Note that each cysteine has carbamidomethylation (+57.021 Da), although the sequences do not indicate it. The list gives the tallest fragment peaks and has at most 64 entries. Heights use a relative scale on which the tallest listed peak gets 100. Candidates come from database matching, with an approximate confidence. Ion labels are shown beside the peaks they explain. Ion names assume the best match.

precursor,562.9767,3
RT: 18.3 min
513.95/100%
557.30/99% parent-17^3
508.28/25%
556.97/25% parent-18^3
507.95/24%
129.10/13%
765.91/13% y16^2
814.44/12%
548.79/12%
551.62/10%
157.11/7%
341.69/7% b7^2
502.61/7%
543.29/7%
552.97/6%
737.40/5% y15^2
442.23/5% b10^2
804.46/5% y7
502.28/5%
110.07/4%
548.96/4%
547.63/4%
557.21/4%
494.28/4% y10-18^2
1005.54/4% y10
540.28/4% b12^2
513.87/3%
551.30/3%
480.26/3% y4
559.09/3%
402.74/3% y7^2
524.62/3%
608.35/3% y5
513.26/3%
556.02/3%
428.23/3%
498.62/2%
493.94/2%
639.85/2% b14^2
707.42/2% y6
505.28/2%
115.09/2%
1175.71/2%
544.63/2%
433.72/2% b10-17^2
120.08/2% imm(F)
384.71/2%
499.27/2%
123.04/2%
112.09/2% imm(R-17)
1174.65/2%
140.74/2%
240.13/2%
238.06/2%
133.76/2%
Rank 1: RGPGASRGGSPVKASRF
Posterior probability: 0.99
Theoretical neutral mass: 1685.9074 Da | Precursor error: +0.5 ppm | Protein: Myelin-associated oligodendrocyte basic protein (MOBP, Q13875) | Location: 166-182 | Species: Homo sapiens | Observed mass: 1685.908 Da

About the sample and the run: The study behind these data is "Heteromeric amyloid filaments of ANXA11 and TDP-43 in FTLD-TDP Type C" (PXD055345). Sample species: Homo sapiens. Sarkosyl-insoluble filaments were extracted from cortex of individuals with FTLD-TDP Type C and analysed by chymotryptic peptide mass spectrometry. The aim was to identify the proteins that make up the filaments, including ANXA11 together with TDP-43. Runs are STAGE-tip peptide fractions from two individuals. Sample details: material: prefrontal cortex, sarkosyl-insoluble filament extract; clinical group: FTLD-TDP type C; extract: sarkosyl-insoluble, chymotrypsin digest; fraction: 4. The protease here was chymotrypsin. MS2 spectra: HCD, acquired on Q Exactive Plus.